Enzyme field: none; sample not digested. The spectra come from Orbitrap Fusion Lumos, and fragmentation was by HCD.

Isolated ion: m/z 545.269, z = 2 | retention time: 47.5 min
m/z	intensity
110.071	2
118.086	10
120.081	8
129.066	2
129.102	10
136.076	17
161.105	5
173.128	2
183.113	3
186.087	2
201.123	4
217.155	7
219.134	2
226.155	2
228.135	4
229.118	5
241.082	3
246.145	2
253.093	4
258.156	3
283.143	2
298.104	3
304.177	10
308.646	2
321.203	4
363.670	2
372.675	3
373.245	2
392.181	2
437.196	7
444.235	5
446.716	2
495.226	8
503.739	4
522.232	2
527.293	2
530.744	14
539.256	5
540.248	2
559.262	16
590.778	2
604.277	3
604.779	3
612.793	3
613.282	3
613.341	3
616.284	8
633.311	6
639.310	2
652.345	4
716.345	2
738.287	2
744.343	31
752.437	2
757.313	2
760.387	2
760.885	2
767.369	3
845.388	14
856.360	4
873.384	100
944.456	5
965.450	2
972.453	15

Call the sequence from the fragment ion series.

Precursor at m/z 545.269 and 2+, hence neutral mass 1088.523 Da.

b series, read from the N-terminus, starting from a proton (1.007):
b2 258.156: +257.149 = a gap, perhaps E + K, or R + T
b3 444.235: +186.079 = W
b4 559.262: +115.027 = D
b5 616.284: +57.022 = G
b6 744.343: +128.059 = Q
b7 873.384: +129.041 = E
b8 972.453: +99.069 = V
End of the b ladder to MH+ - H2O: 99.07 = V

These singly charged ions give only part of the sequence: [257.149]WDGQEVV.

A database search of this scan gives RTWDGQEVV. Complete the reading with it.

257.149 Da is RT, whose residues add up to 257.149.
Total: 1088.525 Da calculated, 1088.523 Da from the precursor.

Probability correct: 0.99
Labelled peaks: 118.086: y1; 217.155: y2; 258.156: b2; 444.235: b3; 559.262: b4; 616.284: b5; 308.646: b5++; 744.343: b6; 372.675: b6++; 873.384: b7; 437.196: b7++; 972.453: b8; 363.670: b6-H2O++; 856.360: b7-NH3; 716.345: a6; 845.388: a7; 944.456: a8; 186.087: internal-GQ; 201.123: internal-EV-CO; 229.118: internal-EV